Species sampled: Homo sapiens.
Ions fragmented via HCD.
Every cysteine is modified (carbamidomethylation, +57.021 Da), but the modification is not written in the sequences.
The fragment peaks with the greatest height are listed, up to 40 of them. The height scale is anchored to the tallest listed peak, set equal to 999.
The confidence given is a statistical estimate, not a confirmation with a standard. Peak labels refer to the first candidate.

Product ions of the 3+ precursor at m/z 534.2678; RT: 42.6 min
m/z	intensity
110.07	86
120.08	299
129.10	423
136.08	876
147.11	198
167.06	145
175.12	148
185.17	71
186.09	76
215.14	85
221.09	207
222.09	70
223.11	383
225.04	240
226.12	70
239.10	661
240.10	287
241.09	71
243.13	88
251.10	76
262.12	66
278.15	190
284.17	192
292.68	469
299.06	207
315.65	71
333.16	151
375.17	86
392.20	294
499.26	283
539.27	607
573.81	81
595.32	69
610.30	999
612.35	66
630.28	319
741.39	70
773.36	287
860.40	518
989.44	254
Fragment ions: 147.11 y1 +K; 278.15 y2 +M; 392.20 y3 +N; 539.27 y4 +F; 610.30 y5 +A; 860.40 y7 +SY; 989.44 y8 +E; 186.09 b2 +[+43.0058]-AA; 499.26 b5 +KNA; 612.35 b6 +L; 741.39 b7 +E; 129.10 y1-18; 375.17 y3-17; 595.32 b6-17; 215.14 int LE-28; 223.11 int SY-28; 243.13 int LE; 251.10 int SY; 262.12 int FN; 333.16 int AFN; 120.08 immonium F; 136.08 immonium Y
Rank 1: [+43.0058]-AAKNALESYAFNMK [99%]
Modifications: carbamylation on the N-terminus | Bonds covered: 9 of 13 | From protein: Heat shock 70 kDa protein 1-like (HSPA1L, P34931) | Location: 539-552 | Organism: Homo sapiens | Neutral mass: 1599.782 Da | Order not shown by the fragments: A1-A2, K3-A5, S8-Y9